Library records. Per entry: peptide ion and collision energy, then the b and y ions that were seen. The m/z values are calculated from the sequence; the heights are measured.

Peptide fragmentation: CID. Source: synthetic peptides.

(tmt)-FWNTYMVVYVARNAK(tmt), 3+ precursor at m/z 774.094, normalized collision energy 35
1542.87(2) (y(11))
1433.71(2) (b(9))
1379.80(6) (y(10))
1270.65(12) (b(8))
1248.76(8) (y(9))
1171.58(18) (b(7))
1149.69(10) (y(8))
1072.51(35) (b(6))
1050.63(22) (y(7))
973.00(43) (b(14)++)
972.52(100) (y(14)++)
941.47(27) (b(5))
937.48(10) (b(13)++)
887.56(12) (y(6))
880.46(33) (b(12)++)
879.48(45) (y(13)++)
822.46(10) (y(12)++)
788.49(14) (y(5))
778.41(10) (b(4))
717.46(24) (y(4))
690.41(16) (y(10)++)
677.36(22) (b(3))
624.88(8) (y(9)++)
575.35(8) (y(8)++)
563.32(12) (b(2))
561.36(29) (y(3))
525.82(4) (y(7)++)
447.31(12) (y(2))
444.28(4) (y(6)++)
377.24(31) (b(1))
376.28(41) (y(1))
359.23(4) (y(4)++)

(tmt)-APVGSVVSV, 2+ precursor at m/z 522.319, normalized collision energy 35
839.52(100) (b(7))
743.43(7) (y(8))
740.45(68) (b(6))
641.38(7) (b(5))
547.31(4) (y(6))
497.33(7) (b(3))
490.29(4) (y(5))
403.26(4) (y(4))
304.19(21) (y(3))
301.21(7) (b(1))
205.12(39) (y(2))

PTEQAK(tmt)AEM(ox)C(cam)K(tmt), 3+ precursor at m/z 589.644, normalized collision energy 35
1084.58(5) (b(8))
955.54(6) (b(7))
884.50(28) (b(6))
883.42(59) (y(5))
835.44(33) (y(10)++)
812.38(47) (y(4))
784.91(67) (y(9)++)
720.39(72) (y(8)++)
696.33(12) (b(10)++)
683.34(95) (y(3))
656.36(100) (y(7)++)
620.84(73) (y(6)++)
616.31(28) (b(9)++)
542.80(95) (b(8)++)
536.31(89) (y(2))
527.25(27) (b(5))
478.27(56) (b(7)++)
456.21(56) (b(4))
442.76(100) (b(6)++)
442.21(14) (y(5)++)
406.70(11) (y(4)++)
376.28(44) (y(1))
342.17(16) (y(3)++)
328.15(16) (b(3))
268.66(5) (y(2)++)
199.11(12) (b(2))
188.64(2) (y(1)++)

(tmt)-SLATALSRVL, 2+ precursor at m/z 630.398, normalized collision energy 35
1029.63(3) (b(8))
943.59(20) (y(9))
873.52(12) (b(7))
830.51(32) (y(8))
786.49(31) (b(6))
759.47(20) (y(7))
673.41(46) (b(5))
658.42(14) (y(6))
602.37(75) (b(4))
587.39(11) (y(5))
564.85(74) (b(9)++)
515.32(100) (b(8)++)
501.32(43) (b(3))
474.30(9) (y(4))
472.30(20) (y(9)++)
430.29(20) (b(2))
387.27(2) (y(3))
380.24(2) (y(7)++)
329.72(2) (y(6)++)
317.20(14) (b(1))
231.17(5) (y(2))

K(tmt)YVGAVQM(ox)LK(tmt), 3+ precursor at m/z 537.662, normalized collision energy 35
975.58(2) (b(7))
863.52(2) (y(5))
847.52(24) (b(6))
764.45(28) (y(4))
748.46(26) (b(5))
677.42(5) (b(4))
636.40(33) (y(3))
620.40(8) (b(3))
618.35(100) (b(9)++)
561.81(80) (b(8)++)
545.83(3) (y(8)++)
521.33(18) (b(2))
496.29(9) (y(7)++)
489.36(51) (y(2))
488.29(42) (b(7)++)
467.78(3) (y(6)++)
432.26(20) (y(5)++)
424.27(52) (b(6)++)
382.73(33) (y(4)++)
376.28(62) (y(1))
374.73(15) (b(5)++)
339.21(2) (b(4)++)
318.70(7) (y(3)++)

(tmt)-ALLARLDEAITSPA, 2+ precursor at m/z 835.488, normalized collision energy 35
1483.87(12) (b(12))
1396.84(7) (b(11))
1369.77(8) (y(13))
1295.79(11) (b(10))
1256.68(3) (y(12))
1182.70(9) (b(9))
1143.60(1) (y(11))
1072.56(2) (y(10))
982.62(2) (b(7))
916.46(1) (y(9))
803.38(54) (y(8))
790.96(22) (b(13)++)
754.51(3) (b(5))
742.44(100) (b(12)++)
698.92(33) (b(11)++)
688.35(3) (y(7))
685.39(10) (y(13)++)
648.40(34) (b(10)++)
628.85(1) (y(12)++)
598.41(3) (b(4))
591.86(25) (b(9)++)
572.30(2) (y(11)++)
559.31(1) (y(6))
556.34(11) (b(8)++)
536.79(1) (y(10)++)
527.38(63) (b(3))
491.82(5) (b(7)++)
414.29(2) (b(2))
375.19(1) (y(4))
301.21(5) (b(1))
274.14(3) (y(3))

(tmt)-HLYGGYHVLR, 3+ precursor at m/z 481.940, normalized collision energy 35
964.50(9) (y(8))
920.48(40) (b(6))
801.44(78) (y(7))
757.42(33) (b(5))
744.42(22) (y(6))
700.40(13) (b(4))
687.39(18) (y(5))
643.38(65) (b(3))
635.35(27) (b(9)++)
578.81(27) (b(8)++)
539.30(18) (y(9)++)
529.27(91) (b(7)++)
524.33(84) (y(4))
460.75(71) (b(6)++)
401.22(64) (y(7)++)
387.27(89) (y(3))
379.21(42) (b(5)++)
372.71(20) (y(6)++)
367.23(100) (b(1))
350.70(24) (b(4)++)
344.20(27) (y(5)++)
322.19(16) (b(3)++)
288.20(44) (y(2))
262.67(62) (y(4)++)
240.66(5) (b(2)++)
175.12(36) (y(1))

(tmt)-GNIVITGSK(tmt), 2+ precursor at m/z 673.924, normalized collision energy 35
1060.66(10) (y(8))
971.57(10) (b(8))
946.61(18) (y(7))
884.54(10) (b(7))
833.53(79) (y(6))
827.52(26) (b(6))
734.46(93) (y(5))
726.47(62) (b(5))
621.38(100) (y(4))
613.39(99) (b(4))
530.83(2) (y(8)++)
520.33(54) (y(3))
514.32(71) (b(3))
473.81(3) (y(7)++)
463.31(17) (y(2))
417.27(1) (y(6)++)
401.23(38) (b(2))
376.28(24) (y(1))
367.73(2) (y(5)++)
287.19(9) (b(1))